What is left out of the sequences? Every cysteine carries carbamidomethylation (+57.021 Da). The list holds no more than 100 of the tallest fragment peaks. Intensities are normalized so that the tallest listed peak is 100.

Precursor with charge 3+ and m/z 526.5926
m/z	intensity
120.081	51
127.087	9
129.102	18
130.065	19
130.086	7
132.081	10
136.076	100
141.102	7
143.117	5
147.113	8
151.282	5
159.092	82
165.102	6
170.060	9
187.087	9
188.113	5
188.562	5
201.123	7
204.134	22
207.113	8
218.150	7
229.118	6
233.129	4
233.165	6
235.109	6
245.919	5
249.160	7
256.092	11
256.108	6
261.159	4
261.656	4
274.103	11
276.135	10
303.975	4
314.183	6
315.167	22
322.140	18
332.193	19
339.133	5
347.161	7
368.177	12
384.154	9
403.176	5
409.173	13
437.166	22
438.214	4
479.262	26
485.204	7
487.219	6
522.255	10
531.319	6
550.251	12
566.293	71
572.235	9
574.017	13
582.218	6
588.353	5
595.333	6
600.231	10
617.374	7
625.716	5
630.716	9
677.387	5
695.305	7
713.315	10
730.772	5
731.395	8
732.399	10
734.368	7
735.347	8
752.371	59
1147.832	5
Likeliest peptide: IDTGYYIWSFQGK, firm, 99%
PTMs: none
Molecular formula: C76H104N16O21
Theoretical neutral mass: 1576.7562 Da
Bond coverage: 9 of 12
From protein: Eukaryotic translation initiation factor 3 subunit B (LOC113494682, A0A7E5VL21)
Organism: Trichoplusia ni
Measured neutral mass: 1576.756 Da
Fragment annotation: {"y_1 +K": 147.113, "y_2 +G": 204.134, "y_3 +Q": 332.193, "y_4 +F": 479.262, "y_5 +S": 566.293, "y_6 +W": 752.371, "b_2 +ID": 229.118, "b_5 +TGY": 550.251, "b_6 +Y": 713.315, "y_1-H2O": 129.102, "y_1-NH3": 130.086, "y_3-H2O": 314.183, "y_3-NH3": 315.167, "y_6-H2O": 734.368, "y_6-NH3": 735.347, "y_6-NH3 2+": 368.177, "b_6-H2O": 695.305, "a_2": 201.123, "a_5": 522.255, "internal SF-CO": 207.113, "internal SF": 235.109, "internal DTG-H2O": 256.092, "internal DTG": 274.103, "internal FQ": 276.135, "internal TGY": 322.140, "internal GYY": 384.154, "internal DTGY": 437.166, "internal TGYY": 485.204, "imm. F": 120.081, "imm. Y": 136.076, "imm. W": 159.092}

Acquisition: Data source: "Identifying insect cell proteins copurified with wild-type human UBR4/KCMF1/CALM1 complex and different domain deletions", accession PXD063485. Sample source (organism): Trichoplusia ni. Proteins were digested with trypsin. Spectra were recorded on Orbitrap Exploris 480 using HCD fragmentation.